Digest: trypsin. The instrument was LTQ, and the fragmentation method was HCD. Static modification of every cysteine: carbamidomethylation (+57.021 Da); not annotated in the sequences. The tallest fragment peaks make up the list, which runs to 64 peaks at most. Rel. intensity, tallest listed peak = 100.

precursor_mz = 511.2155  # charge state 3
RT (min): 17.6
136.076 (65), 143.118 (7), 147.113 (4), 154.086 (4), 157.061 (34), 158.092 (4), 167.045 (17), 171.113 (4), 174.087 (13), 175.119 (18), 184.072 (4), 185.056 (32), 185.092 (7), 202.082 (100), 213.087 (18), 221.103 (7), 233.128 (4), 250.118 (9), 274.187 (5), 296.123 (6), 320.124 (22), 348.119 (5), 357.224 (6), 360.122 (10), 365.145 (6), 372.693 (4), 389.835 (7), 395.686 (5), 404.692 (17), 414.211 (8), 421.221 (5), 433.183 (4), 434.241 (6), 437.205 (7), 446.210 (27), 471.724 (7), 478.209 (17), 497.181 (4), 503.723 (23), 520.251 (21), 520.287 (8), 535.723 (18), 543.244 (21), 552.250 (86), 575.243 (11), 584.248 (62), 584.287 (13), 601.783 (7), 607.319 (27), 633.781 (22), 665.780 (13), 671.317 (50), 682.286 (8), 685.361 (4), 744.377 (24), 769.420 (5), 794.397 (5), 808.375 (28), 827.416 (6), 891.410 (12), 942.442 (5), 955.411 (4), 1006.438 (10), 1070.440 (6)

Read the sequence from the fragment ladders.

For precursor m/z 511.2155 and charge 3+: neutral mass 1530.625 Da.

y series | from C-terminus | start H2O + H+ (19.018):
y1 175.119: +156.101 = R
y2 274.187: +99.068 = V
y3 421.221: +147.034 = M(+15.99)
y4 584.287: +163.066 = Y
y5 671.317: +87.030 = S
y6 808.375: +137.058 = H
y7 955.411: +147.036 = M(+15.99)
y8 1070.440: +115.029 = D
From the last y ion up to MH+: 461.19 = a gap (residues unknown)

b ions read from the N-terminal end; the starting point is a proton (1.007):
b2 202.082: +201.075 = a gap that could be N + S
b3 365.145: +163.063 = Y

Joining the ladders at b 365.145 and y 1070.440: 97.05 = P

These singly charged ions give only part of the sequence: [gap 201.075]YPDM[Oxidation]HSYM[Oxidation]VR.

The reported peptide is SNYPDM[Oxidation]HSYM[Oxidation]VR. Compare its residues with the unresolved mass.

201.075 Da is SN, whose residues add up to 201.075.
The whole peptide comes to 1530.623 Da, against 1530.625 measured.

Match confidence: almost certain, 99%
Peak identities:
mz,ion
202.082,b2
552.250,y9-CH4SO++
136.076,imm(Y)
584.248,y9++
671.317,y5
185.056,b2-NH3
808.375,y6
446.210,y7-CH4SO++
607.319,y5-CH4SO
744.377,y6-CH4SO
503.723,y8-CH4SO++
633.781,y10-CH4SO++
213.087,int PD
535.723,y8++
175.119,y1
404.692,y6++
478.209,y7++
174.087,a2
665.780,y10++
584.287,y4
891.410,y7-CH4SO
575.243,y9-H2O++
1006.438,y8-CH4SO
360.122,int PDM[Oxidation]
520.287,y4-CH4SO
389.835,y9+++
185.092,int PD-CO
1070.440,y8
365.145,b3
357.224,y3-CH4SO
348.119,b3-NH3
274.187,y2
395.686,y6-H2O++
421.221,y3
497.181,int PDM[Oxidation]H
372.693,y6-CH4SO++
955.411,y7
184.072,b2-H2O
158.092,y1-NH3